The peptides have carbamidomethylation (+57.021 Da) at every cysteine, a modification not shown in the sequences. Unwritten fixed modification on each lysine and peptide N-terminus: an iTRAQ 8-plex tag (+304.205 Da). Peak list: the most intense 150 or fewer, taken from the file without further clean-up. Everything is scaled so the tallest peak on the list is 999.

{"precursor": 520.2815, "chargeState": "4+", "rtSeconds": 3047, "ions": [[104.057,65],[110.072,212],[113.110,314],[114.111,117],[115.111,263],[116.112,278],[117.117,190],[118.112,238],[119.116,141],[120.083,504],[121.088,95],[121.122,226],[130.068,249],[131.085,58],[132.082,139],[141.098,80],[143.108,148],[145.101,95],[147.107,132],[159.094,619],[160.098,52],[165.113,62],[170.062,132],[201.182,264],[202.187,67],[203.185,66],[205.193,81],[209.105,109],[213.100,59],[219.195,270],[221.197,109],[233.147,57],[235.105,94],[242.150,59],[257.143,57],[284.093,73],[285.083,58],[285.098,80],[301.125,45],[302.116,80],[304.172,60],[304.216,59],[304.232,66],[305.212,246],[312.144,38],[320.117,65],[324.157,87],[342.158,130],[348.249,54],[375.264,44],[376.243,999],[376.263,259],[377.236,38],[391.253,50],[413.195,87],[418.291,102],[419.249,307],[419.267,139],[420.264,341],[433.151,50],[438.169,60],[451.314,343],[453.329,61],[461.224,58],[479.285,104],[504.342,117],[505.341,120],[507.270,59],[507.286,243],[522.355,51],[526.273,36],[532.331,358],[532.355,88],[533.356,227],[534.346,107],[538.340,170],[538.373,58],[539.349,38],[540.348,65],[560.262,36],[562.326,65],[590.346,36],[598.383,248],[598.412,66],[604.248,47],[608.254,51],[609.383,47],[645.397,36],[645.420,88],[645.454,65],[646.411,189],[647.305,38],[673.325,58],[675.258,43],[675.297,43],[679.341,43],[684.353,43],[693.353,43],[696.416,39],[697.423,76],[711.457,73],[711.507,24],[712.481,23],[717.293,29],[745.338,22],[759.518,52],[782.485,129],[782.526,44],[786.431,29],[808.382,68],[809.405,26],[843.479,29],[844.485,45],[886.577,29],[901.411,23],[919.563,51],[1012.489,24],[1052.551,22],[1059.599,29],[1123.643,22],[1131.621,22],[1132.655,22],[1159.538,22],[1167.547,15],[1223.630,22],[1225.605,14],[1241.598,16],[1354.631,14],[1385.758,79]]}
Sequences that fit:
* AMWDFGFHALFK - 99%
Modified residues: only the fixed ones
Share of listed intensity explained: 39%
Bonds covered: 11 of 11
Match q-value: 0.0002
Protein's organism: Arachis hypogaea
Interpreted peaks:
mz,ion
110.072,imm. H
113.110,tag reporter
114.111,tag reporter
115.111,tag reporter
116.112,tag reporter
117.117,tag reporter
118.112,tag reporter
119.116,tag reporter
121.122,tag reporter
159.094,imm. W
160.098,imm. W M+1
305.212,whole tag
348.249,a1
376.243,b1
433.151,int. MWD
451.314,y1
479.285,a2
507.286,b2
562.326,y7++
598.383,y2
693.353,b3
711.457,y3
782.485,y4
786.431,y10++
808.382,b4
919.563,y5
1012.489,b6
1123.643,y7
1159.538,b7
1385.758,y9
Probably co-isolated: NLILQGDATFSASK (4+), giving b2 532.331, y3 609.383, b3 645.420, y4 696.416, y5 843.479

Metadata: The sample was sourced from Arachis hypogaea. Conditions of this sample: run type: fraction series; material: shell; extract: high-pH reversed-phase peptide fraction; itraq channels: mixed treatment conditions. The protease here was trypsin. The mass spectrometer used for acquisition was TripleTOF 5600.